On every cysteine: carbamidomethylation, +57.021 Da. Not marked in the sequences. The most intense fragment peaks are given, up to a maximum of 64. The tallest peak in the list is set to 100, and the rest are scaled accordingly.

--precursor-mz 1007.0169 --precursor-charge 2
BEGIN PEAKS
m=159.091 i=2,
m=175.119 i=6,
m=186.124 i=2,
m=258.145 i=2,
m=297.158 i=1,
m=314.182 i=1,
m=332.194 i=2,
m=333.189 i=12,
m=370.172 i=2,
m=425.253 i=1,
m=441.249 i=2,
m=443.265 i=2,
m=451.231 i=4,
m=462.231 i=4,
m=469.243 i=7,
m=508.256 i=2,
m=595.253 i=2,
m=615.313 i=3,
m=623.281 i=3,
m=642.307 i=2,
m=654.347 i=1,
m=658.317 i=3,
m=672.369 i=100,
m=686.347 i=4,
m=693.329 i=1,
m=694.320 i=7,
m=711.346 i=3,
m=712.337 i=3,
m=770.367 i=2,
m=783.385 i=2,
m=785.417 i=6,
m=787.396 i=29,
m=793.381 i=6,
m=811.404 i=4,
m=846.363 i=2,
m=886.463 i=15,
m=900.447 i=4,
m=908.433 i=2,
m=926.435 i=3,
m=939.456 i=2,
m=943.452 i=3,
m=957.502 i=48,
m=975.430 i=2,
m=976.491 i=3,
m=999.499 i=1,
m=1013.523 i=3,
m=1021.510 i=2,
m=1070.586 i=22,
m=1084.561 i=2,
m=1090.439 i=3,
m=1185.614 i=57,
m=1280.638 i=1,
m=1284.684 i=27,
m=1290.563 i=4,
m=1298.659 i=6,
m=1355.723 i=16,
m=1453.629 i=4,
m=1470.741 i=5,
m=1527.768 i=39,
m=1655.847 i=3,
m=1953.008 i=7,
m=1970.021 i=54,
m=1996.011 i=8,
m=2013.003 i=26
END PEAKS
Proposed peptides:
1. VGTGK(carb)GDAVDIAVDPIEGTR	0.90
Calculated monoisotopic mass: 2012.0174 Da
Mass error: +0.9 ppm
Matched intensity: 67%
Residues whose order the peaks leave open: V1-T3, G4-K5, P15-I16, G18-T19
Matched peaks:
175.119  y1
333.189  y3
462.231  y4
672.369  y6
787.396  y7
886.463  y8
957.502  y9
1070.586  y10
1185.614  y11
1284.684  y12
1355.723  y13
1470.741  y14
1527.768  y15
258.145  b3
658.317  b7
943.452  b10
770.367  y7-NH3
297.158  b4-H2O
469.243  b5-NH3
711.346  b8-H2O
811.404  b9-NH3

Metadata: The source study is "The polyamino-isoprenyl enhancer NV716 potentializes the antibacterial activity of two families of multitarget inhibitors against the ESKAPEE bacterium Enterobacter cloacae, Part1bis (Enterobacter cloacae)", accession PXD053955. The analysed material came from Enterobacter cloacae. Sample details: strain: ATCC 23355; material: cell lysate; extract: streptavidin enrichment of click-labelled proteins. Peptides were produced with trypsin as the protease. Data were collected on Q Exactive Plus. Charge deconvolution was applied to those fragments whose charge was readable.